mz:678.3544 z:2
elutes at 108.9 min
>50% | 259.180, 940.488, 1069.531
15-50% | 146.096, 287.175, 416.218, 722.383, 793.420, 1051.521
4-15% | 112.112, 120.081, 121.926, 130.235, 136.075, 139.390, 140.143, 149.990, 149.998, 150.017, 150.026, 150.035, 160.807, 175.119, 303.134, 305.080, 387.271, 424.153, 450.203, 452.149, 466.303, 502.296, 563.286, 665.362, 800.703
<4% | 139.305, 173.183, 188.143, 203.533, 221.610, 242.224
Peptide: [+26.0157]-LFEFAGYDVLR (prob. 85%); else another sequence or form (prob. 15%)
Modifications: an acetaldehyde adduct on the N-terminus
Monoisotopic mass: 1354.6921 Da
Mass error: +1.6 ppm
Matched intensity: 77%
Bond coverage: 8 of 10
Protein match: Arginine--tRNA ligase, cytoplasmic (RARS1, P54136)
Residues: 224-234
Protein's organism: Homo sapiens
Fragment annotation: y1 (175.119), y3 (387.271), y4 (502.296), y5 (665.362), y6 (722.383), y7 (793.420), y8 (940.488), y9 (1069.531), b2 (287.175), b3 (416.218), b4 (563.286), y9-H2O (1051.521), a1 (112.112), a2 (259.180), F immonium (120.081), Y immonium (136.075)

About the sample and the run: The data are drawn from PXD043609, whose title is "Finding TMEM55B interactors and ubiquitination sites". Organism(s): Homo sapiens. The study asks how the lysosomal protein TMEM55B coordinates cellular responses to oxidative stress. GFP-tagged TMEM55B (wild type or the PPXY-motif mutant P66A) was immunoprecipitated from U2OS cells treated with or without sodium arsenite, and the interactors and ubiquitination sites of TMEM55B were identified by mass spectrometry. Recorded for this sample: strain: U2OS; material: cells; genotype: overexpression of TMEM55B-GFP; extract: GFP immunoprecipitation, gel bands. Enzyme: trypsin. Mass spectrometer Orbitrap Fusion Lumos, fragmentation HCD.